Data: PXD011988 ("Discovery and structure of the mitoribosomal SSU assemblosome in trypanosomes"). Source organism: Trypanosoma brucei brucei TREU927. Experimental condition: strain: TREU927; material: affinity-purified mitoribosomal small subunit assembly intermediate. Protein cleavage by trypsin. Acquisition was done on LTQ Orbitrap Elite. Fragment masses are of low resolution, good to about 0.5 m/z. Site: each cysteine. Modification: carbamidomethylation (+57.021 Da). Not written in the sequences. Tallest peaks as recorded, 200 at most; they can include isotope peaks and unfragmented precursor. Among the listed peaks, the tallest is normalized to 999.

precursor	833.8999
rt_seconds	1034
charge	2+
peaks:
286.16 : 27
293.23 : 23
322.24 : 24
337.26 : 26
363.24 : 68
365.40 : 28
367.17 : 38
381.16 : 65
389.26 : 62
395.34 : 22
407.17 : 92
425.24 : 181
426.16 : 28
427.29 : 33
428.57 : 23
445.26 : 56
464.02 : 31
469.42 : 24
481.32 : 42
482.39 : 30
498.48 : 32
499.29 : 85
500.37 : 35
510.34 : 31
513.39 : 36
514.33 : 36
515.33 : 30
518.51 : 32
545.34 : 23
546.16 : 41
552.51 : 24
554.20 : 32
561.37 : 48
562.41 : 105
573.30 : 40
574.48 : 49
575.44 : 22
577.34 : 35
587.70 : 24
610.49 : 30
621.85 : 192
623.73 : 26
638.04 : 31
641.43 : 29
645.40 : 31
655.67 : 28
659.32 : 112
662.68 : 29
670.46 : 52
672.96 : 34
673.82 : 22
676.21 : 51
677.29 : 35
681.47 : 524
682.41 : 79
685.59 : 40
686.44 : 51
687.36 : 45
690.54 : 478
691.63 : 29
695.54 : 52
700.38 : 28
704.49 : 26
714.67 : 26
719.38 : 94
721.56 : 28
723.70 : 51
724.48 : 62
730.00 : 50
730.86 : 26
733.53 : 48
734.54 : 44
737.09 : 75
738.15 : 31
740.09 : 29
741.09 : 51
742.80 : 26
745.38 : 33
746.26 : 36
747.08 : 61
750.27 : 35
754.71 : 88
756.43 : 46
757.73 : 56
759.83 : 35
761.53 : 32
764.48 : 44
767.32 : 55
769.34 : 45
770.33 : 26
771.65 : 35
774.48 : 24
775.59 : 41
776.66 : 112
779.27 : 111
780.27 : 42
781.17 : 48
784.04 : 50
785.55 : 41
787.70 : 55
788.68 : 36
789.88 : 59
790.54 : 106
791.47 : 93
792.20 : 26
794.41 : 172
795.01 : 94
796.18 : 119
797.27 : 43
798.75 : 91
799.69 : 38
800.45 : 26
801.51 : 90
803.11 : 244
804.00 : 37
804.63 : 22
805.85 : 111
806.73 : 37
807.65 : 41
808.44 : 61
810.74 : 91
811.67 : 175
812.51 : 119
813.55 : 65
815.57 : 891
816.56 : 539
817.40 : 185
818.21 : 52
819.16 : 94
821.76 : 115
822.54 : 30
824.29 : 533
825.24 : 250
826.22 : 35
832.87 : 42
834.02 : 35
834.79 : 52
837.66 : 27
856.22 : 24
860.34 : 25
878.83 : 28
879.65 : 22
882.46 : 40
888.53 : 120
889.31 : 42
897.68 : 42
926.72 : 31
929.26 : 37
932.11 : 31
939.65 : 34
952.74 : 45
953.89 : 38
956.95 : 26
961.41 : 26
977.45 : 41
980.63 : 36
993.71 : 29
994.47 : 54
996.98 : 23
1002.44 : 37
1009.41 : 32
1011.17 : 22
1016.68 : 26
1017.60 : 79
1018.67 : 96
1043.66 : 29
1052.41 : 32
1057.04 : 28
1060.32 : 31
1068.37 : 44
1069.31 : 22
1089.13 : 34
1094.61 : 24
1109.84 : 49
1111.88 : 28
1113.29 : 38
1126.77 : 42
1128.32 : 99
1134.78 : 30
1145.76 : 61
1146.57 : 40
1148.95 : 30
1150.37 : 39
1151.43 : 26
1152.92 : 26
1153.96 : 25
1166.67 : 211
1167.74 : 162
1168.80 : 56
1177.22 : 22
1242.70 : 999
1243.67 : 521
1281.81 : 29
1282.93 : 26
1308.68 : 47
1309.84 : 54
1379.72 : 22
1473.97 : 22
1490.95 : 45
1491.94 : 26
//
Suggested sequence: WTHPQESNLEQAAR
Match confidence: 99%
Not ruled out: none found
Elemental formula: C71H107N23O24 | Mass error: -0.4 ppm | Intensity explained: 25% | Backbone bonds with an ion: 7 of 13 | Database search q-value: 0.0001 | From protein: Uncharacterized protein (Tb10.61.0190, Q387Q6) | Location: 706-719 | Taxon: Trypanosoma brucei | Residues the ladder does not order: W1-T2, P4-Q5, N8-L9, Q11-R14
Ion assignments: {"407.17": "b3-H2O", "425.24": "b3", "426.16": "b3+i", "445.26": "y4", "574.48": "y5", "575.44": "y5+i", "621.85": "y11²⁺", "681.47": "y12-H2O²⁺", "690.54": "y12²⁺", "779.27": "b6", "780.27": "b6+i", "801.51": "y7", "888.53": "y8", "1017.60": "y9", "1242.70": "y11", "1243.67": "y11+i", "1379.72": "y12"}